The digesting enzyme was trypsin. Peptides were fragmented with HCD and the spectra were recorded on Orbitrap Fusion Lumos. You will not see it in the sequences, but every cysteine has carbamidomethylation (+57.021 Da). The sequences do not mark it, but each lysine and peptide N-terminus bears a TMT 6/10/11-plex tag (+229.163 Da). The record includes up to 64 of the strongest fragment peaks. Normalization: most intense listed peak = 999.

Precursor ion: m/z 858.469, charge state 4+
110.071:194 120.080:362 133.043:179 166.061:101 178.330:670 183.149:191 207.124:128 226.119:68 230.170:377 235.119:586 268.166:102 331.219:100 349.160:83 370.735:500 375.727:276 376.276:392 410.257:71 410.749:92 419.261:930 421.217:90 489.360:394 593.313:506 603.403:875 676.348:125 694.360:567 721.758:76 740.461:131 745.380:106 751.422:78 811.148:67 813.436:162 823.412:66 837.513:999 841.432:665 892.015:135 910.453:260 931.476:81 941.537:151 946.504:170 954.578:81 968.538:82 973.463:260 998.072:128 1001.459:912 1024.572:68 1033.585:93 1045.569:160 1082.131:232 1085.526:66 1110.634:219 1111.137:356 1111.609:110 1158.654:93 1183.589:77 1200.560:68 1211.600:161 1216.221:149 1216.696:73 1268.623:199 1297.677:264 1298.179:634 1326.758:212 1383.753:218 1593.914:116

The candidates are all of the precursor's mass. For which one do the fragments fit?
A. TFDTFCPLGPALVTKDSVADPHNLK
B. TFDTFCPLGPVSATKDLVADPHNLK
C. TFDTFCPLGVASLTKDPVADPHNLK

TFDTFCPLGPALVTKDSVADPHNLK, labeled A.

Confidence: secure
Fragment ions: 376.276 y1, 489.360 y2, 603.403 y3, 740.461 y4, 370.735 y4²⁺, 837.513 y5, 419.261 y5²⁺, 892.015 y12²⁺, 941.537 y13²⁺, 998.072 y14²⁺, 1082.131 y16²⁺, 721.758 y16³⁺, 1110.634 y17²⁺, 331.219 b1, 593.313 b3, 694.360 b4, 841.432 b5, 1001.459 b6, 1211.600 b8, 1268.623 b9, 1111.609 b16²⁺, 1297.677 b20²⁺, 410.749 y5-NH3²⁺, 1158.654 y18-NH3²⁺, 676.348 b4-H2O, 823.412 b5-H2O, 1045.569 b15-NH3²⁺, 813.436 a5, 973.463 a6, 207.124 int. PH-CO, 226.119 int. GPA, 235.119 int. PH, 268.166 int. PLG, 349.160 int. PHN, 110.071 Imm-H, 120.080 Imm-F, 133.043 Imm-C(cam), 230.170 cleaved tag, 1111.137 y17²⁺ isotope, 1298.179 b20²⁺ isotope